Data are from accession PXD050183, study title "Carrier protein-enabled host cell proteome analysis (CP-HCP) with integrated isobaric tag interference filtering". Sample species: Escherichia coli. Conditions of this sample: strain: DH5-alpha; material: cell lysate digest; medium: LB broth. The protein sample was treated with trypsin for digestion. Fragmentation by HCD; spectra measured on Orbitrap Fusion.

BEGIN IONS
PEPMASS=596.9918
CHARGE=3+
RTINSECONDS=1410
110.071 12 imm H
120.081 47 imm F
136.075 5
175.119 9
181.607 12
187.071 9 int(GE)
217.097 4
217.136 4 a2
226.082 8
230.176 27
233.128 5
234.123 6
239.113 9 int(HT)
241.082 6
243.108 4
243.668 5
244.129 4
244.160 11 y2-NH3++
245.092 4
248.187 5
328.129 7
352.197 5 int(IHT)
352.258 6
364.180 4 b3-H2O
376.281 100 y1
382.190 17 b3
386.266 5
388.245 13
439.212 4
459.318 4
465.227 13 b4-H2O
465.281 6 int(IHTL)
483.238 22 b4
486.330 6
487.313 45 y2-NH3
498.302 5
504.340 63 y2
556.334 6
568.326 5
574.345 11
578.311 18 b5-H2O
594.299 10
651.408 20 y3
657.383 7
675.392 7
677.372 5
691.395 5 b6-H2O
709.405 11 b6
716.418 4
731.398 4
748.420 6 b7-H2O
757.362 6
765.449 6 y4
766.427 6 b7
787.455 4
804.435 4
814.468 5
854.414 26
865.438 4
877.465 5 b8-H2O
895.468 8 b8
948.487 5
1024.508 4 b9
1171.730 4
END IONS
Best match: MIHTLLGEENFQK[+229.1629]
Confidence: 99%
Other candidates: none found
Mods: a TMT 6/10/11-plex tag on K13; Molecular formula: C77[13C]4H130N19[15N]O23S; Monoisotopic mass: 1787.9443 Da; Intensity explained: 63%; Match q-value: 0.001; Neutral mass: 1787.954 Da; Residues the ladder does not order: M1-H3